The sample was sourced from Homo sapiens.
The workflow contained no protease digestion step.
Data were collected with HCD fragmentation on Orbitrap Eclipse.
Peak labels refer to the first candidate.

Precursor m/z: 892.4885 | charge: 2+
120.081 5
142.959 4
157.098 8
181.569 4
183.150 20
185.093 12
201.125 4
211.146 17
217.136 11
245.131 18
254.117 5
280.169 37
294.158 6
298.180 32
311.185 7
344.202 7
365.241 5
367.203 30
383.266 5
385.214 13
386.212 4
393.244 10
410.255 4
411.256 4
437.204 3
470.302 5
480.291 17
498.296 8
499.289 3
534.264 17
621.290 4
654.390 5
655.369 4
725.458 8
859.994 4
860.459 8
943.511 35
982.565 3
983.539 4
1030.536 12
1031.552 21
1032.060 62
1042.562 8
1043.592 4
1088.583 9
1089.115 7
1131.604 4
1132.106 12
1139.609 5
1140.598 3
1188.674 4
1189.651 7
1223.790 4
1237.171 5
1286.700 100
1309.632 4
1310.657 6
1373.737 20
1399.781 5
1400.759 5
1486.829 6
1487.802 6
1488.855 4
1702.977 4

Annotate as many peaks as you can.
437.204: y4, 534.264: y5, 943.511: y9, 1042.562: y10, 1189.651: y11, 1286.700: y12, 1399.781: y13, 1486.829: y14, 185.093: b2, 298.180: b3, 385.214: b4, 498.296: b5, 280.169: b3-H2O, 367.203: b4-H2O, 480.291: b5-H2O, 157.098: a2, 470.302: a5, 183.150: internal-PL-CO, 201.125: internal-LS, 211.146: internal-PL, 217.136: internal-PF-CO, 245.131: internal-PF, 311.185: internal-PGR, 344.202: internal-PFV, 410.255: internal-VPGR, 120.081: immonium F

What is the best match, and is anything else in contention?
SPLSLPFVPGRVPPSSF (confidence 0.99)

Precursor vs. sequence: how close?
The theoretical value, m/z 892.4907, yields a relative error of -2.5 ppm.

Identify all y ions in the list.
y4, y5, y9, y10, y11, y12, y13 and y14.

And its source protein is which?
Opiorphin prepropeptide (OPRPN, Q99935), residues 59 to 75.

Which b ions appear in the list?
b2, b3, b4 and b5.